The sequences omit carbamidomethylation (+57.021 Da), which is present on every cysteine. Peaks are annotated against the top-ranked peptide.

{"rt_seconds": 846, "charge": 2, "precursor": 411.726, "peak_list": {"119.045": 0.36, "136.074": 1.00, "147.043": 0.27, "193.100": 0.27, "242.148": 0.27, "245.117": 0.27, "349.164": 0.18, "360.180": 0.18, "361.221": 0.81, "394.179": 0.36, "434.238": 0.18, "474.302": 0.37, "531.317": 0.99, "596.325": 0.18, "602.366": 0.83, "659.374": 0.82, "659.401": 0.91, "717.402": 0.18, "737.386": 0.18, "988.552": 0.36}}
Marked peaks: [(361.221, "y3+ +VSR"), (474.302, "y4+ +I"), (531.317, "y5+ +G"), (602.366, "y6+ +A"), (659.374, "y7+ +G"), (193.100, "a2+"), (242.148, "internal AGI"), (136.074, "immonium Y")]
Sequence: YGAGIVSR
ID confidence: 99%
Modified residues: none | Calculated mass: 821.4396 Da

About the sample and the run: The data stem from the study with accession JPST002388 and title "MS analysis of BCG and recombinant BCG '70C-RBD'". The sample: organism: Mycobacterium bovis BCG; medium: Sauton medium; extract: SDS-PAGE gel band, in-gel trypsin digest. The proteins underwent trypsin digestion. MS used: TripleTOF 5600.